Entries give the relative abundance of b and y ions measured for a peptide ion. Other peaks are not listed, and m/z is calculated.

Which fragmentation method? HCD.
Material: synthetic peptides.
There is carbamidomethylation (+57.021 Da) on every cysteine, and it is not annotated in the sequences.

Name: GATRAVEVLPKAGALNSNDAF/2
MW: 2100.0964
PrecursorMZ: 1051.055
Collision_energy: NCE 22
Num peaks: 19
386.215 5 b4
556.320 6 b6
667.268 7 y6
685.363 11 b7
780.352 3 y7
784.431 26 b8
875.484 7 b18(2+)
897.515 82 b9
908.411 9 y9
932.997 100 b19(2+)
968.516 38 b20(2+)
979.448 17 y10
1122.663 15 b11
1193.700 15 b12
1204.596 58 y12
1317.680 8 y13
1321.759 4 b14
1416.748 6 y14
1434.843 6 b15

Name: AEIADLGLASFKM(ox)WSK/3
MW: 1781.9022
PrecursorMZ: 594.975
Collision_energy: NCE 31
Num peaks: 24
147.113 10 y1
201.087 89 b2
234.145 10 y2
314.171 13 b3
420.224 6 y3
465.231 3 y7(2+)
500.750 7 y8(2+)
557.292 5 y9(2+)
567.260 7 y4
585.802 37 y10(2+)
613.319 1 b6
642.344 41 y11(2+)
695.354 8 y5
699.858 54 y12(2+)
735.376 100 y13(2+)
783.425 3 b8
791.919 72 y14(2+)
842.423 8 y6
856.440 5 y15(2+)
929.455 22 y7
1000.492 30 y8
1113.576 6 y9
1170.598 17 y10
1283.682 3 y11

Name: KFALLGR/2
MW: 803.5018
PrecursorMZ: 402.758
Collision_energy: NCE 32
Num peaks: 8
175.119 9 y1
232.140 5 y2
276.171 3 b2
345.224 11 y3
347.208 1 b3
458.309 17 y4
529.346 89 y5
676.414 100 y6

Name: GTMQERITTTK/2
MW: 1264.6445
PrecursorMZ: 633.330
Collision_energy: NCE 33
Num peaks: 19
147.113 100 y1
159.076 19 b2
248.160 55 y2
349.208 25 y3
450.256 14 y4
459.229 6 b8(2+)
488.775 8 y8(2+)
554.295 32 y9(2+)
563.340 5 y5
604.819 17 y10(2+)
703.319 25 b6
719.441 15 y6
816.403 20 b7
848.484 32 y7
917.451 34 b8
976.542 43 y8
1018.499 54 b9
1107.583 30 y9
1119.546 33 b10

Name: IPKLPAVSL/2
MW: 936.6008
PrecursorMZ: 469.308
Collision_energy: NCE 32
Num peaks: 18
132.102 40 y1
211.144 6 b2
219.134 100 y2
310.710 2 b6(2+)
318.202 3 y3
339.239 15 b3
360.244 2 b7(2+)
403.760 6 b8(2+)
412.766 15 y8(2+)
452.323 19 b4
486.292 26 y5
549.376 1 b5
599.376 6 y6
620.413 26 b6
719.481 39 b7
727.471 7 y7
806.513 11 b8
824.524 32 y8

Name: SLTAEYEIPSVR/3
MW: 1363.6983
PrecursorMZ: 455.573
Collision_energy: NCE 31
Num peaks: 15
175.119 19 y1
201.123 9 b2
229.640 2 y4(2+)
274.187 5 y2
302.171 3 b3
361.219 4 y3
373.208 3 b4
458.272 100 y4
502.251 5 b5
571.356 12 y5
665.314 3 b6
700.399 5 y6
794.357 2 b7
863.462 5 y7
992.505 4 y8

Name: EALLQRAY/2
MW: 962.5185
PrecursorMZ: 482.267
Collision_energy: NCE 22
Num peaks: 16
182.081 20 y1
201.087 25 b2
253.118 6 y2
314.171 20 b3
325.685 17 y5(2+)
382.227 24 y6(2+)
391.730 2 b7(2+)
409.219 40 y3
417.745 2 y7(2+)
427.255 4 b4
537.278 100 y4
650.362 66 y5
711.415 3 b6
763.446 34 y6
782.452 6 b7
834.483 2 y7

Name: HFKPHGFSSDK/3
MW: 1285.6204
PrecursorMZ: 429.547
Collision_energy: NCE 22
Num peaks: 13
147.113 47 y1
285.135 31 b2
324.174 66 b5(2+)
352.685 11 b6(2+)
426.219 16 b7(2+)
437.706 21 y8(2+)
501.754 14 y9(2+)
510.282 11 b4
570.765 100 b10(2+)
575.288 41 y10(2+)
583.272 15 y5
640.294 47 y6
874.405 14 y8

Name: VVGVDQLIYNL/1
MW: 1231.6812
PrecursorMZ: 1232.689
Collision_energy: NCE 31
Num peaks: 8
199.144 8 b2
256.166 26 b3
355.234 35 b4
470.261 64 b5
598.320 30 b6
711.404 100 b7
824.488 32 b8
987.551 10 b9

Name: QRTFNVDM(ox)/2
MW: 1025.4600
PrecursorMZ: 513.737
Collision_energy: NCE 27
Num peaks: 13
166.053 74 y1
281.080 88 y2
285.167 7 b2
324.167 6 b5(2+)
373.701 4 b6(2+)
380.149 10 y3
386.215 5 b3
431.214 12 b7(2+)
494.192 5 y4
533.283 10 b4
647.326 45 b5
746.394 75 b6
861.421 100 b7

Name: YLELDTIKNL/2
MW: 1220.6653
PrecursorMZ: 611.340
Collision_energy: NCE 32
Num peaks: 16
132.102 6 y1
246.145 18 y2
277.155 100 b2
374.240 80 y3
406.197 45 b3
473.266 2 y8(2+)
487.324 15 y4
519.281 3 b4
588.372 17 y5
634.308 3 b5
703.398 30 y6
735.356 7 b6
816.483 26 y7
945.525 59 y8
1058.609 16 y9
1090.578 6 b9

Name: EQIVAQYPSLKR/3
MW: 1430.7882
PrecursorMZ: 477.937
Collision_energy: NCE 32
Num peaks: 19
175.119 12 y1
258.108 15 b2
300.695 18 y5(2+)
303.214 3 y2
371.193 4 b3
382.227 14 y6(2+)
416.298 3 y3
446.256 5 y7(2+)
470.261 2 b4
481.775 29 y8(2+)
503.330 11 y4
531.309 16 y9(2+)
541.298 2 b5
587.851 4 y10(2+)
600.383 100 y5
763.446 39 y6
891.505 10 y7
962.542 17 y8
1061.610 2 y9

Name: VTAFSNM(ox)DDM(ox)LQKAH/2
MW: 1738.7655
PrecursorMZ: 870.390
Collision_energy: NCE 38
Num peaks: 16
156.077 100 y1
201.123 24 b2
227.114 41 y2
272.160 11 b3
355.209 37 y3
419.229 3 b4
483.267 14 y4
560.742 2 y9(2+)
596.352 11 y5
617.763 2 y10(2+)
661.279 1 y11(2+)
743.387 6 y6
858.414 6 y7
973.441 6 y8
1120.476 2 y9
1321.551 3 y11

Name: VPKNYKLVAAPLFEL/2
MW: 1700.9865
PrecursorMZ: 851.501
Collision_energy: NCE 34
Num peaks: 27
132.102 20 y1
197.128 77 b2
261.145 17 y2
325.223 32 b3
408.213 38 y3
422.258 11 b7(2+)
439.266 22 b4
507.311 9 b9(2+)
521.297 3 y4
542.829 31 b10(2+)
591.356 65 b11(2+)
602.330 31 b5
618.350 100 y5
632.371 3 y11(2+)
647.898 26 b12(2+)
689.387 20 y6
721.432 8 b13(2+)
730.425 18 b6
760.424 14 y7
785.953 3 b14(2+)
843.509 49 b7
942.577 31 b8
1013.614 37 b9
1084.651 97 b10
1181.704 3 b11
1294.788 25 b12
1441.857 9 b13